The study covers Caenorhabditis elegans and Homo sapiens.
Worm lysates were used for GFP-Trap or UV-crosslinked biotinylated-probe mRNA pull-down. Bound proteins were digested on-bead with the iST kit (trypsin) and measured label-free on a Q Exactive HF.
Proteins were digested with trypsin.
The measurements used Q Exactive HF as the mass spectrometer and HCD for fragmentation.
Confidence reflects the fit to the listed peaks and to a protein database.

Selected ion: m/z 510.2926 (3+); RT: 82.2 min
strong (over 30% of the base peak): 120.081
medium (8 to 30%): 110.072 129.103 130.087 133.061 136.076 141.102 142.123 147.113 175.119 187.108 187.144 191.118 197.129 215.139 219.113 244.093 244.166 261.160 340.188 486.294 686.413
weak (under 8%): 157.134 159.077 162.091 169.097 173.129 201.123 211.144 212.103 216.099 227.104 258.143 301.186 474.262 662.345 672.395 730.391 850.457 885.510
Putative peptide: LTLTSQNVK[Carboxymethyl]PLEK - low, 40%
Measured neutral mass: 1527.856 Da
Marked peaks:
y1-H2O 129.103
y1-NH3 130.087
y1 147.113
a2 187.144
b2-H2O 197.129
b2 215.139
y2-H2O 258.143
internal-PLE 340.188
y4 486.294
y5 672.395
y7 885.510